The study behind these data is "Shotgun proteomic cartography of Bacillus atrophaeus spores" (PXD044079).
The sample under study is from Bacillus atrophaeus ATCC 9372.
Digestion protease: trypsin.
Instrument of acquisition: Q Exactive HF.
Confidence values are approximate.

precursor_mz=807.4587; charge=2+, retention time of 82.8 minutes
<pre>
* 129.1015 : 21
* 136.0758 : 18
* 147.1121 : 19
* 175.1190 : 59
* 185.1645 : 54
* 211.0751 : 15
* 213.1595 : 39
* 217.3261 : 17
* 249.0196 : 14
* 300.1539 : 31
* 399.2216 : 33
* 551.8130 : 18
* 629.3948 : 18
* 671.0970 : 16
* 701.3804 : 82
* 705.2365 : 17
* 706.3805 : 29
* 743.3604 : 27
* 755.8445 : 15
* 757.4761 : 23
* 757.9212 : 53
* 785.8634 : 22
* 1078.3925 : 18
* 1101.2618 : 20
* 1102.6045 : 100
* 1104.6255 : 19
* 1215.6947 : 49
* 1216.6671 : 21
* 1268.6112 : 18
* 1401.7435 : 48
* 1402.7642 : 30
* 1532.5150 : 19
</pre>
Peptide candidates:
#1 VLGEISEEKLEIVR (90%)
Share of listed intensity explained: 60% | Protein match: GMP synthase [glutamine-hydrolyzing] (guaA, A0ABN3Z535) | Position in protein: 400-413 | Protein's organism: Bacillus atrophaeus | Precursor neutral mass: 1612.903 Da | Residues whose order the peaks leave open: G3-E4, S6-K9, L10-V13
Interpreted peaks: 1102.6045 = y9; 701.3804 = y12(2+); 175.1190 = y1; 185.1645 = a2; 757.9212 = y13(2+); 1215.6947 = y10; 1401.7435 = y12; 213.1595 = b2; 399.2216 = b4; 300.1539 = int(LGE); 551.8130 = y9(2+); 629.3948 = y5